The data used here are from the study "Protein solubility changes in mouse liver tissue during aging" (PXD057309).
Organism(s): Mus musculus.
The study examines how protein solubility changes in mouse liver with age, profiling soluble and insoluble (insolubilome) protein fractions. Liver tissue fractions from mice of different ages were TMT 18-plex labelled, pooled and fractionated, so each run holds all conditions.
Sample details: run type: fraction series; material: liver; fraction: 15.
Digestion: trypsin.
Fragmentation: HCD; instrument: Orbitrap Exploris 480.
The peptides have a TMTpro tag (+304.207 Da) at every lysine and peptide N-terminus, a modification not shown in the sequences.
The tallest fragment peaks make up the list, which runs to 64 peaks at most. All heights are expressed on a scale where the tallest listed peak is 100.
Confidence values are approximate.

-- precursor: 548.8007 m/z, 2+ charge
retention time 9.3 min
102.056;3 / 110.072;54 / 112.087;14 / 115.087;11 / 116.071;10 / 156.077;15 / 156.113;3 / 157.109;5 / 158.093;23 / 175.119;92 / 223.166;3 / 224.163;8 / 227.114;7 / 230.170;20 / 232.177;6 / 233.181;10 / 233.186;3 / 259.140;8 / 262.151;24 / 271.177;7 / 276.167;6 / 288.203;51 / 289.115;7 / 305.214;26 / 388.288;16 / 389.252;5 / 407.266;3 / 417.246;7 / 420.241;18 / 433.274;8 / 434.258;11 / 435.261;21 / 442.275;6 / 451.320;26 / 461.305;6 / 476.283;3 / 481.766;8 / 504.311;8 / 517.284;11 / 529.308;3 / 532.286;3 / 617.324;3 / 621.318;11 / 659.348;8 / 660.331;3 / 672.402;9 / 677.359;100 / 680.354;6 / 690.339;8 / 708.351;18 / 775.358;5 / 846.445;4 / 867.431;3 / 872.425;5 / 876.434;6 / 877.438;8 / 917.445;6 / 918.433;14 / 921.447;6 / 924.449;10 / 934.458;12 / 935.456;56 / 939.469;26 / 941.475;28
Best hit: DSNSLTR - 99%
Calculated mass: 1095.5845 Da; Precursor error: +2.1 ppm; Share of listed intensity explained: 39%; Bonds covered: 5 of 6; Protein: Fibrinogen alpha chain (Fga, E9PV24); Taxon: Mus musculus; Residues whose order the peaks leave open: S2-N3
Labelled peaks:
102.056;3 (?) / 110.072;54 (?) / 112.087;14 (imm(R-NH3)) / 115.087;11 (?) / 116.071;10 (?) / 156.077;15 (?) / 156.113;3 (?) / 157.109;5 (y1-H2O) / 158.093;23 (y1-NH3) / 175.119;92 (y1) / 223.166;3 (?) / 224.163;8 (?) / 227.114;7 (?) / 230.170;20 (?) / 232.177;6 (?) / 233.181;10 (?) / 233.186;3 (?) / 259.140;8 (y2-NH3) / 262.151;24 (?) / 271.177;7 (?) / 276.167;6 (y2) / 288.203;51 (?) / 289.115;7 (int(SNS)) / 305.214;26 (tag ion) / 388.288;16 (?) / 389.252;5 (y3) / 407.266;3 (?) / 417.246;7 (?) / 420.241;18 (b1) / 433.274;8 (?) / 434.258;11 (?) / 435.261;21 (?) / 442.275;6 (?) / 451.320;26 (?) / 461.305;6 (?) / 476.283;3 (y4) / 481.766;8 (?) / 504.311;8 (?) / 517.284;11 (?) / 529.308;3 (?) / 532.286;3 (?) / 617.324;3 (?) / 621.318;11 (b3) / 659.348;8 (y6-H2O) / 660.331;3 (y6-NH3) / 672.402;9 (?) / 677.359;100 (y6) / 680.354;6 (a4) / 690.339;8 (b4-H2O) / 708.351;18 (b4) / 775.358;5 (?) / 846.445;4 (?) / 867.431;3 (?) / 872.425;5 (?) / 876.434;6 (?) / 877.438;8 (?) / 917.445;6 (?) / 918.433;14 (?) / 921.447;6 (?) / 924.449;10 (?) / 934.458;12 (?) / 935.456;56 (?) / 939.469;26 (?) / 941.475;28 (?)